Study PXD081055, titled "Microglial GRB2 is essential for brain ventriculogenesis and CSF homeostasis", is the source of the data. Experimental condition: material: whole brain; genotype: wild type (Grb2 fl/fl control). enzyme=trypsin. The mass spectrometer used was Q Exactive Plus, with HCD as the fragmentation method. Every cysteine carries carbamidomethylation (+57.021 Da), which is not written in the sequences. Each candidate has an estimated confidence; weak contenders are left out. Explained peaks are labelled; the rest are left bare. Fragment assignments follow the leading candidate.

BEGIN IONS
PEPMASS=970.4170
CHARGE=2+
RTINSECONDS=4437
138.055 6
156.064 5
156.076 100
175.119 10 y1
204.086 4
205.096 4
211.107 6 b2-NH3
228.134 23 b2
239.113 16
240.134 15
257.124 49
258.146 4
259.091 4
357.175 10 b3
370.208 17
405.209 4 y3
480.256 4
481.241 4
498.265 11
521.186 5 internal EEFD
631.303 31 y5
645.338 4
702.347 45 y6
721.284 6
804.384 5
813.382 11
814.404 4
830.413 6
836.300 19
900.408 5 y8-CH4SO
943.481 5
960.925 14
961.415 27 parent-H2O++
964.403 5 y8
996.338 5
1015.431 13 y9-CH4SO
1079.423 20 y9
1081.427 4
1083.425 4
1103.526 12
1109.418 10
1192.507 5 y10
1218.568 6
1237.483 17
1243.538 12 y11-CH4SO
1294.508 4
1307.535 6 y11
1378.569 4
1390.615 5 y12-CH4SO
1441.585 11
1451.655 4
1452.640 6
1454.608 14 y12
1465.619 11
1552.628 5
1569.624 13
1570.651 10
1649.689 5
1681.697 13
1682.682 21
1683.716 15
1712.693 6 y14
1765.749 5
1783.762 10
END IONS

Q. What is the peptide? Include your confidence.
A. VQEEFDIDM[+15.9949]DAPETER, probability 99%

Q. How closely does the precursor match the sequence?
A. The theoretical value, m/z 970.4149, yields a relative error of +2.1 ppm.

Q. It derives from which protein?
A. Calmodulin regulator protein PCP4 (Pcp4, P63054), residues 26 to 41; the same sequence is also encoded elsewhere (other genes: 1).

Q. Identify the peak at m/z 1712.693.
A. The signal at m/z 1712.693 corresponds to y14, namely the last 14 residues (EEFDIDMDAPETER), charge 1+.

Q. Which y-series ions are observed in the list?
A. y1, y3, y5, y6, y8, y9, y10, y11, y12 and y14.